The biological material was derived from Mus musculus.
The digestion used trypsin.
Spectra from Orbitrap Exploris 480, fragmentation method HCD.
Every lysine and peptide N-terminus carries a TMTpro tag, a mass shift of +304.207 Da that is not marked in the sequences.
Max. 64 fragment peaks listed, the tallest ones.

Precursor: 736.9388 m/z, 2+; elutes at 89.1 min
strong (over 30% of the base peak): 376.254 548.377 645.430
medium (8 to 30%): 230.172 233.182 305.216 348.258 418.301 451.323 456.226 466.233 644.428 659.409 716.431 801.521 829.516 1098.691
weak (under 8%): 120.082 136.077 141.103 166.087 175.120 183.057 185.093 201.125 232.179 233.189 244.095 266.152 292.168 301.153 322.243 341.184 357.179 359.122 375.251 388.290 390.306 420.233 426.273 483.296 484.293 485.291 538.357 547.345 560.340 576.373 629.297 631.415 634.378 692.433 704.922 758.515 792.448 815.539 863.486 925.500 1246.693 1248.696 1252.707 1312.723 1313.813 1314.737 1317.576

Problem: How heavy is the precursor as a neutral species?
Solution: 1471.863 Da, i.e. (m/z − 1.00728) × 2.

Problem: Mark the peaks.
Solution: y1 451.323; y2 548.377; y4 692.433; b1 418.301; b2 547.345; b3 634.378; b6 925.500; a1 390.306; immonium F 120.082; whole tag 305.216

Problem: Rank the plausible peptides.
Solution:
- IESFGSPK: 99%